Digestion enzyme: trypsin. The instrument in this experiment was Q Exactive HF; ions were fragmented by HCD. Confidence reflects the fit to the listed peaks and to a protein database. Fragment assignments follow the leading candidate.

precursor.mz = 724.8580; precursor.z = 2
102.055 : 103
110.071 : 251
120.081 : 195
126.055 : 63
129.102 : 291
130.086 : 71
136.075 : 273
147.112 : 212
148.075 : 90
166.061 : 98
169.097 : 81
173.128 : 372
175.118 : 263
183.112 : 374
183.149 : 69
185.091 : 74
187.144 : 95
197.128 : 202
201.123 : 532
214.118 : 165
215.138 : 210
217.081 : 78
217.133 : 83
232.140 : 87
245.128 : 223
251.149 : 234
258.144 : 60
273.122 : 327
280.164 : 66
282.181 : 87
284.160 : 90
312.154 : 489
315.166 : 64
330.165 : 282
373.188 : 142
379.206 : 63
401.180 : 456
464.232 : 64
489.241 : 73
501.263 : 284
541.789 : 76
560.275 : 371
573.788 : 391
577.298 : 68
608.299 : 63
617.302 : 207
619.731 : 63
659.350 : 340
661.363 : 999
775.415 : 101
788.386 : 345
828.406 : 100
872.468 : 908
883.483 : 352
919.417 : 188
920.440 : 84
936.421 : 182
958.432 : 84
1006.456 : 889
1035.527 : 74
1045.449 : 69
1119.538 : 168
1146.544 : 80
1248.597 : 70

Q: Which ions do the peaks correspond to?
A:
y1	175.118
y2	232.140
y4	489.241
y5	560.275
y6	659.350
y7	788.386
y8	919.417
y9	1006.456
y10	1119.538
y11	1248.597
b2	201.123
b3	330.165
b2-18	183.112
b3-18	312.154
a2	173.128
E immonium	102.055

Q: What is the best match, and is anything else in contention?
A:
1) ISEISMEVAEQGR (99%)

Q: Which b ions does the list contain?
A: b2 and b3.

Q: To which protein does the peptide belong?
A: Laminin subunit alpha-2 (LAMA2, P24043), residues 1354 to 1366.

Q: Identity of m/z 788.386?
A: The peak at m/z 788.386 is assigned to y7, which represents the last 7 residues (EVAEQGR), charge 1+.

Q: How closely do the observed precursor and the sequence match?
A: Calculation gives m/z 724.8561, hence an error of +2.6 ppm.